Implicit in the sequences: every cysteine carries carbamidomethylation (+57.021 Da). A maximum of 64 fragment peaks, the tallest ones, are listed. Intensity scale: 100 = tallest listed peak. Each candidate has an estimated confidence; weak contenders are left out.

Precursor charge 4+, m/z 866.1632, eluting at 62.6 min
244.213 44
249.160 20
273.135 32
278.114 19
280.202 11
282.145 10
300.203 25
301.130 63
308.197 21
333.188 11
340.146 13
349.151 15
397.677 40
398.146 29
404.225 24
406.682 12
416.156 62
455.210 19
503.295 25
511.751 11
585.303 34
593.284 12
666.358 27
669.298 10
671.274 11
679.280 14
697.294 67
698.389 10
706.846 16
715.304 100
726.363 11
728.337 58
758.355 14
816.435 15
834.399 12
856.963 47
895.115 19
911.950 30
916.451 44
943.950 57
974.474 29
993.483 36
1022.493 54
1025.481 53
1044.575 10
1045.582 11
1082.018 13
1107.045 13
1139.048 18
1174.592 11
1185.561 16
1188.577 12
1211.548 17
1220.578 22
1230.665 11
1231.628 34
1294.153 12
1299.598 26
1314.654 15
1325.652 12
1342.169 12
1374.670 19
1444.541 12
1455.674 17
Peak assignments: 333.188 y3 +SAR; 404.225 y4 +A; 503.295 y5 +V; 666.358 y6 +Y; 974.474 y10; 1174.592 y12 +SL; 1231.628 y13 +G; 758.355 y15++ +HM[+15.9949]; 943.950 y19++; 1025.481 y20++ +Y; 1082.018 y21++ +L; 1139.048 y22++ +N; 1220.578 y23++ +Y; 1325.652 y25++ +PI; 916.451 y26+++ +P; 301.130 b2 +HY; 416.156 b3 +D; 715.304 b6 +PTT; 406.682 b7++ +P; 455.210 b8++ +P; 1022.493 b9 +I; 511.751 b9++; 1185.561 b10 +Y; 593.284 b10++; 1299.598 b11 +N; 706.846 b12++ +L; 1314.654 y14-CH4SO; 726.363 y15-CH4SO++; 911.950 y19-CH4SO++; 993.483 y20-CH4SO++; 1107.045 y22-CH4SO++; 1188.577 y23-CH4SO++; 398.146 b3-H2O; 697.294 b6-H2O; 349.151 b6-H2O++; 397.677 b7-H2O++; 273.135 a2; 278.114 int. YN; 308.197 int. PPI; 585.303 int. PPIYN; 698.389 int. PPIYNL
Candidate: HYDPTTPPIYNLYGVTNHM[+15.9949]GSLGGGHYVASAR
Estimated probability: 0.99
Formula: C154H225N43O47S; Precursor error: -0.6 ppm; Share of listed intensity explained: 73%; Bond coverage: 18 of 31; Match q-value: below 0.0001; Organism: Entamoeba histolytica; Observed mass: 3460.624 Da; Order taken from the database: H1-Y2, P4-T6, G14-N17, H18-M19, S21-L22, G23-H26, S30-R32

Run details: Taxon: Entamoeba histolytica HM-1:IMSS. Experimental condition: strain: HM-1:IMSS; material: trophozoites; genotype: empty vector (pEhEx-HA mock); treatment: DSP crosslinking; medium: BIS medium; extract: anti-HA co-immunoprecipitation eluate. The proteins had been digested by trypsin. Instrument | Orbitrap Fusion Lumos.